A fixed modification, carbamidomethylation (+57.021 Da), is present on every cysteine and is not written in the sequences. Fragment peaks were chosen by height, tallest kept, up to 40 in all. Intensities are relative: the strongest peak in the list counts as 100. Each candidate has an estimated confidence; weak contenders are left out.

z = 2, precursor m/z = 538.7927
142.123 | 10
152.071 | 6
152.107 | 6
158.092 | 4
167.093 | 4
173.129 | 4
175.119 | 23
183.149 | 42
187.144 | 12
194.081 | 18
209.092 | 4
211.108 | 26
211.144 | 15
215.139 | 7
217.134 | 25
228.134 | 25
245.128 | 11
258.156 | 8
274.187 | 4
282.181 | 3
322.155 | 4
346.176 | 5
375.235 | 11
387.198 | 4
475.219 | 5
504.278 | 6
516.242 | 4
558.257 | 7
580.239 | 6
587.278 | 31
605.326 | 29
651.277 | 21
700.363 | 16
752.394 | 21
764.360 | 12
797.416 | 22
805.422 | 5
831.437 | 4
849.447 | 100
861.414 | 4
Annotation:
- 175.12: y1 +R
- 274.19: y2 +V
- 375.24: y3 +T
- 504.28: y4 +E
- 605.33: y5 +T
- 752.39: y6 +F
- 849.45: y7 +P
- 228.13: b2 +VQ
- 158.09: y1-NH3
- 831.44: y7-H2O
- 211.11: b2-NH3
- 217.13: internal-PF-CO
- 245.13: internal-PF
- 346.18: internal-PFT
- 475.22: internal-PFTE
Suggested sequence: VQPFTETVR
Est. probability: 99%
Modifications: none
Chemical formula: C48H77N13O15
Calculated monoisotopic mass: 1075.5662 Da
Cleavages seen: 7 of 8
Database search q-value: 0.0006
Source protein: Alpha-2-macroglobulin (A2M, F6QAD8)
Residues: 719-727
Taxon: Equus caballus
Measured neutral mass: 1075.571 Da
Further peaks fit a co-eluting peptide: LTPLAEEM[Oxidation]R (2+), giving b2 215.14, y2 322.16, y4 580.24, y5 651.28, y6 764.36, y7 861.41

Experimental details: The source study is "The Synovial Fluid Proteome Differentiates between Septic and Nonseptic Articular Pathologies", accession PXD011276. Taxon: Equus caballus. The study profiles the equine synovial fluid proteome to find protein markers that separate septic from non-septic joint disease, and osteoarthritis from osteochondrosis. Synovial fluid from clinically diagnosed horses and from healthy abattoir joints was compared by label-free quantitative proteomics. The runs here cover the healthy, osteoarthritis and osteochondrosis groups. The sample: material: synovial fluid; health: osteochondrosis; extract: ProteoMiner low-abundance protein enrichment, on-bead tryptic digest. Digestion was done with trypsin. For these measurements the instrument was Q Exactive.